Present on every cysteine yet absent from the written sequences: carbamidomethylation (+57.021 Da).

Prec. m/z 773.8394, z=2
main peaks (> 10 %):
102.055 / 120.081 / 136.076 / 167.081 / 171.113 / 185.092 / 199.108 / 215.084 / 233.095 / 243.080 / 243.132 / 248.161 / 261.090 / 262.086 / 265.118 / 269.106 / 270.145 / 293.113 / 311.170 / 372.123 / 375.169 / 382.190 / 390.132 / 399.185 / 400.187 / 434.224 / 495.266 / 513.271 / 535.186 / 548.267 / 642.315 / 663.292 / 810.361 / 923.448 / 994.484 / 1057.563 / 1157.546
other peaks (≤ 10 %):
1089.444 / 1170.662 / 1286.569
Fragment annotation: 248.161 is y2+ +TK | 434.224 is y4+ +GE | 548.267 is y5+ +N | 663.292 is y6+ +D | 810.361 is y7+ +F | 923.448 is y8+ +L | 994.484 is y9+ +A | 1157.546 is y10+ +Y | 261.090 is b2+ +EM | 390.132 is b3+ +E | 243.080 is b2-H2O+ | 372.123 is b3-H2O+ | 535.186 is b4-H2O+ | 102.055 is a1+ | 233.095 is a2+ | 265.118 is internal EY-CO | 293.113 is internal EY | 120.081 is imm(F) | 136.076 is imm(Y)
Peptide candidates: {"EMEYALFDNGETK": "near certain, 99%"}
Modified residues: none; Theoretical neutral mass: 1545.6657 Da; Error: -1.0 ppm; Explained intensity: 52%; Bond coverage: 9 of 12; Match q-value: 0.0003; From protein: VOC domain-containing protein (BKP66_00850, A0AAP7N8H6); Order not fixed by the main ion series: E1-M2, G10-E11, T12-K13

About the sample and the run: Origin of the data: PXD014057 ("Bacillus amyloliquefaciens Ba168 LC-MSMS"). The sample originates from Bacillus amyloliquefaciens. Shotgun proteomic profiling of the secreted proteins of the biocontrol strain Bacillus amyloliquefaciens Ba168 to identify antimicrobial proteins active against apple blue mold (Penicillium expansum). A single culture supernatant protein sample was analysed; no comparative groups. The sample: strain: Ba168 (CGMCC 6462); material: culture supernatant proteins; medium: inorganic nitrogen medium (glucose, ammonium sulfate); time: 72 h; extract: ammonium sulfate precipitate, tryptic digest. Digest: trypsin. The mass spectrometer used for acquisition was Q Exactive.